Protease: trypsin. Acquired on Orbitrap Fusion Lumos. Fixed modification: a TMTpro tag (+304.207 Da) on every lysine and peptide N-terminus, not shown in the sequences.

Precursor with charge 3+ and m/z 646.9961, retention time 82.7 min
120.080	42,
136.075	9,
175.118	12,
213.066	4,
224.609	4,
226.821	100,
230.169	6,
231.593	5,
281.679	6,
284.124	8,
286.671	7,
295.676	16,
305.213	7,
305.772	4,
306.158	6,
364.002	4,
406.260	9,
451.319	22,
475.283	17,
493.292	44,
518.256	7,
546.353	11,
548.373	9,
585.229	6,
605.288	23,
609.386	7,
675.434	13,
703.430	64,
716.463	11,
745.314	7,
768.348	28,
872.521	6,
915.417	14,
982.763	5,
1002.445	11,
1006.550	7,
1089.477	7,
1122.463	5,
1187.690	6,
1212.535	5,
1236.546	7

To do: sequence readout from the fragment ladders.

A neutral mass of 1937.966 Da follows from the precursor at m/z 646.9961 with charge 3+.

The y series is read from the C-terminus and starts from water plus a proton (19.018):
y1 175.118: +156.100 = R
y(n) 518.256: +343.138 = a gap, left open
y(n) 605.288: +87.032 = S
y(n) 768.348: +163.060 = Y
y(n) 915.417: +147.069 = F
y(n) 1002.445: +87.028 = S
y(n) 1089.477: +87.032 = S
y(n) 1236.546: +147.069 = F
What is left from the last y ion to MH+: 702.43 = a gap, left open

b fragments, read from the N-terminus, starting with one proton (1.007):
b1 406.260: +405.253 = T with the terminal +304.21
b2 493.292: +87.032 = S
b4 703.430: +210.138 = a gap that fits L/I + P (order open)

So far the sequence reads TS[gap 210.138]FSSFYS[gap 343.138]R, with masses in place of the unread parts.

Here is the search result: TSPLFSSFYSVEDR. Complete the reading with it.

210.138: PL, 210.137 by calculation
343.138: VED, 343.138 by calculation
Calculated mass 1937.970 Da; observed 1937.966 Da.

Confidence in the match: 0.99
Fragment ions: 703.43 b4 | 493.29 b2 | 120.08 imm F | 768.35 y6 | 605.29 y5 | 475.28 b2-H2O | 915.42 y7 | 675.43 a4 | 175.12 y1 | 1002.45 y8 | 136.08 imm Y | 406.26 b1 | 1006.55 b7-H2O | 1089.48 y9 | 518.26 y4 | 305.21 whole tag | 1236.55 y10